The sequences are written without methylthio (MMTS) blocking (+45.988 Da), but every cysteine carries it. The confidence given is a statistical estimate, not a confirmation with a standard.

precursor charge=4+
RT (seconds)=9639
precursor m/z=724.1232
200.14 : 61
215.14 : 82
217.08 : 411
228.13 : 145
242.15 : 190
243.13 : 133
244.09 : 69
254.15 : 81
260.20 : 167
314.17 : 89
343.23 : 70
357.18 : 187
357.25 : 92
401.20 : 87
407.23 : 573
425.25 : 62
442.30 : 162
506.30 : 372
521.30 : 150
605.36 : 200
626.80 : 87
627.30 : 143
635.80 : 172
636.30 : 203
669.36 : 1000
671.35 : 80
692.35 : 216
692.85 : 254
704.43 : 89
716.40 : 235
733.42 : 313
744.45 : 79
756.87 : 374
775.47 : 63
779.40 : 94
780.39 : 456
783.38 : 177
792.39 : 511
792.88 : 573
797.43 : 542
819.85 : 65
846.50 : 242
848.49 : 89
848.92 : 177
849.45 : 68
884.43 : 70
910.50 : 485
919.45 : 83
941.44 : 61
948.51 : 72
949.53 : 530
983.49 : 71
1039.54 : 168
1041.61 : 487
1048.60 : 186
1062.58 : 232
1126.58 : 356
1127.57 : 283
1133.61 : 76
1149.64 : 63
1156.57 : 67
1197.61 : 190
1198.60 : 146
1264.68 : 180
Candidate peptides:
#1 EGKKPMNEIENLEALASEIQYVM[Oxidation]LK (0.99)
Mods: oxidation on M23 | Species: Saccharomyces cerevisiae | Neutral mass: 2892.464 Da | Residues whose order the peaks leave open: E1-M6, N7-E10, L24-K25
Identified fragments: internal-NL-CO = 200.14 | internal-EI-CO = 215.14 | internal-SE = 217.08 | internal-NL = 228.13 | internal-IQ = 242.15 | internal-EI = 243.13 | internal-NE = 244.09 | y2 = 260.20 | internal-LEA = 314.17 | y3-CH4SO = 343.23 | internal-NEI = 357.18 | internal-LASE = 401.20 | y3 = 407.23 | b4-H2O = 425.25 | y4-CH4SO = 442.30 | y4 = 506.30 | y5-CH4SO = 605.36 | b11-H2O^2 = 626.80 | b11-NH3^2 = 627.30 | b11^2 = 635.80 | b11^2 isotope = 636.30 | y5 = 669.36 | b6 = 671.35 | b12^2 = 692.35 | b12^2 isotope = 692.85 | y6-CH4SO = 733.42 | b13^2 = 756.87 | y6-NH3 = 780.39 | b14-H2O^2 = 783.38 | b14^2 = 792.39 | b14^2 isotope = 792.88 | y6 = 797.43 | y7-CH4SO = 846.50 | b15^2 = 848.92 | y7 = 910.50 | b17-NH3^2 = 919.45 | b18-H2O^2 = 983.49 | y8 = 1039.54 | y9-CH4SO = 1062.58 | y9 = 1126.58 | y10-CH4SO = 1133.61 | b10 = 1156.57 | y10 = 1197.61

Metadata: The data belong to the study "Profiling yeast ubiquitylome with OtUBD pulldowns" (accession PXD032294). Species sampled: Saccharomyces cerevisiae. The sample: material: whole cell lysate, affinity pulldown eluate; medium: YPD; time: mid-exponential phase. Protein digestion was performed with trypsin. For these measurements the instrument was Q Exactive.